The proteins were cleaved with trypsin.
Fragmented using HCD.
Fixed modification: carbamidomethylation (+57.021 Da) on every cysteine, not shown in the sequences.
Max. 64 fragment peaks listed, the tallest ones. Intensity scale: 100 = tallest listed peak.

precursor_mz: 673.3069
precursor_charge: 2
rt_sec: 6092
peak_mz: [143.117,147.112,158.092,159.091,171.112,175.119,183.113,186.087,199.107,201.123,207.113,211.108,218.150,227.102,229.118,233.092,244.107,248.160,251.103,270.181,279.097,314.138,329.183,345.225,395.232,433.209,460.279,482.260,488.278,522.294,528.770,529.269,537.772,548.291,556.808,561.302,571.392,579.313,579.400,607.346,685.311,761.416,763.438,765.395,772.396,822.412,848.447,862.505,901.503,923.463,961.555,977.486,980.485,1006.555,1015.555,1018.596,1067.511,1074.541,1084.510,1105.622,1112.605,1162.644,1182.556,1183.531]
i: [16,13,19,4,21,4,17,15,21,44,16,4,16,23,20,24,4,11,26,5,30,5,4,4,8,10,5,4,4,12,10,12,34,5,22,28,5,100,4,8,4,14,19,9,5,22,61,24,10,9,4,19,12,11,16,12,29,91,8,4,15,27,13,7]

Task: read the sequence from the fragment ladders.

Converting the precursor at m/z 673.3069 (2+) to neutral mass gives 1344.599 Da.

The y series is read from the C-terminus and starts from water plus a proton (19.018):
y1 147.112: +128.094 = K
y2 248.160: +101.048 = T
y3 395.232: +147.072 = F
y4 482.260: +87.028 = S
y5 579.313: +97.053 = P
y6 765.395: +186.082 = W
y7 822.412: +57.017 = G
y8 923.463: +101.051 = T
y9 980.485: +57.022 = G
y10 1067.511: +87.026 = S
y11 1182.556: +115.045 = D
From the final y ion to the full peptide (MH+): 163.05 = Y

Record: peptide YDSGTGWPSFTK, matched; mass 1344.599 Da, calculated.

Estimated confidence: 0.99
Peak assignments: 147.11 y1 +K, 248.16 y2 +T, 395.23 y3 +F, 482.26 y4 +S, 579.31 y5 +P, 765.40 y6 +W, 822.41 y7 +G, 923.46 y8 +T, 980.49 y9 +G, 1067.51 y10 +S, 1182.56 y11 +D, 279.10 b2 +YD, 561.30 y5-H2O, 251.10 a2, 433.21 internal PSFT, 159.09 immonium W